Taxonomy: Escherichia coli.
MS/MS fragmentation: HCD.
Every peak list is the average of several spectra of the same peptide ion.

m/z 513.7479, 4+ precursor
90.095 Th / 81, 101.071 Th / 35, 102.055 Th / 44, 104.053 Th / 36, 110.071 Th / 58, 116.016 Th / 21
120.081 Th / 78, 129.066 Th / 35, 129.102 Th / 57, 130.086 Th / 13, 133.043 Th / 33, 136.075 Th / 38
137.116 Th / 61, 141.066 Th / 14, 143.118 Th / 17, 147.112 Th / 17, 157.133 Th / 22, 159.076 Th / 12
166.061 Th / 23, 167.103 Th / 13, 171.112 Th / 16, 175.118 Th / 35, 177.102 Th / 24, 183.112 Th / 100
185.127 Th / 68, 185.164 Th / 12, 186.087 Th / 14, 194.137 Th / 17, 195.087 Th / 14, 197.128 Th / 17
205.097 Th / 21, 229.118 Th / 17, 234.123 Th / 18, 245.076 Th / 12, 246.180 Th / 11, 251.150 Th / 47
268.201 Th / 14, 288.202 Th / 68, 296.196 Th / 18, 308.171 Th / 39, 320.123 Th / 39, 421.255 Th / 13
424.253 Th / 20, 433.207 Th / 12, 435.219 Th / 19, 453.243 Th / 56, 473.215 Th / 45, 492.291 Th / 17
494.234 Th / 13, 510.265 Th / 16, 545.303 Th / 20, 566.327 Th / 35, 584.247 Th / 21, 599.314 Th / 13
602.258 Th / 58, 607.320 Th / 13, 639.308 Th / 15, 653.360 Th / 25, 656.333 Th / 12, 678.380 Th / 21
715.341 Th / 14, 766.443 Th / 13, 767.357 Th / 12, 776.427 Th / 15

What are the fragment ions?
185.127 = y1, 453.243 = y4, 566.327 = y5, 653.360 = y6, 766.443 = y7, 251.150 = b2, 308.171 = b3, 421.255 = b4, 492.291 = b5, 607.320 = b6, 101.071 = immonium Q, 102.055 = immonium E, 104.053 = immonium M, 110.071 = immonium H

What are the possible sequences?
IHGLADCMQGEMISLPGNR[Label:13C(6)15N(4)]
Probability correct: 99%